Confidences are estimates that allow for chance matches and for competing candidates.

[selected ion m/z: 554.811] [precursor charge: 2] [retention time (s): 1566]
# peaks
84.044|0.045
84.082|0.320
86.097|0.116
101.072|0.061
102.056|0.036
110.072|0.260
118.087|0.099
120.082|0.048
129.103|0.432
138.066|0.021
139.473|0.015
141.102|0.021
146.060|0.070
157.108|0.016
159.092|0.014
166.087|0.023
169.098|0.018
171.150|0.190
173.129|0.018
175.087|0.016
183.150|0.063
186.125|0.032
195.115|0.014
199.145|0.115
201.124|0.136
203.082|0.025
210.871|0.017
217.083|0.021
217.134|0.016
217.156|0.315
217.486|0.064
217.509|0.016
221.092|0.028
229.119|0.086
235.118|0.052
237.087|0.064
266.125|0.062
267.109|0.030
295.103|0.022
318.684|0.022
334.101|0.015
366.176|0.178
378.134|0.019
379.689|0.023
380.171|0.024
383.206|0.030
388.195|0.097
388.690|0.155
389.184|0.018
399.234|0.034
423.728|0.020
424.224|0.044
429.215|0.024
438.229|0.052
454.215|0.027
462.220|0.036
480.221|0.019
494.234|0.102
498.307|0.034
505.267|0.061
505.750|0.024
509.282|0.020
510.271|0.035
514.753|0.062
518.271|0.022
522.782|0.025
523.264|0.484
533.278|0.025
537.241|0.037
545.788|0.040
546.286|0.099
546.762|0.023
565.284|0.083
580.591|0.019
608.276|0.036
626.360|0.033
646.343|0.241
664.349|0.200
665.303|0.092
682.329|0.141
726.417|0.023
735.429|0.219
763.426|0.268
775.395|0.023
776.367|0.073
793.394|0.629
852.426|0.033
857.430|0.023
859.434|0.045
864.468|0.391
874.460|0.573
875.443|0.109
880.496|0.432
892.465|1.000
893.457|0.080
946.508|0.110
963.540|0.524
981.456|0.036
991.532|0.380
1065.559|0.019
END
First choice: VEHQNGKVVV
Estimated probability: 99%
Modifications: none | Calculated mass: 1107.6037 Da | Intensity explained: 62% | Backbone bonds with an ion: 9 of 9 | Organism: Homo sapiens | Measured neutral mass: 1107.607 Da | Order not shown by the fragments: none
Matched peaks: 892.465 = b8, 793.394 = b7, 874.460 = b8-18, 963.540 = a9, 880.496 = y8, 864.468 = a8, 991.532 = b9, 84.082 = K-17 immonium, 217.156 = y2, 110.072 = H immonium, 366.176 = b3, 388.690 = b7-17^2, 201.124 = a2, 199.145 = y2-18, 875.443 = b8-17, 494.234 = b4, 546.286 = prec-17^2, 118.087 = y1, 388.195 = b7-18^2, 665.303 = b6, 229.119 = b2, 776.367 = b7-17, 266.125 = internal HQ, 505.267 = y9^2, 101.072 = Q immonium, 438.229 = b8-17^2, 84.044 = E-18 immonium, 102.056 = E immonium, 608.276 = b5, 399.234 = internal NGKV, 186.125 = internal GK, 267.109 = internal EH, 726.417 = y7-17, 775.395 = b7-18

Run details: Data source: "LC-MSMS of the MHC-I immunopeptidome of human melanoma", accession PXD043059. Sample: Homo sapiens. Conditions of this sample: extract: MHC class I immunoprecipitated peptides. No protease digestion was performed before the peptides were measured. Acquisition instrument: orbitrap.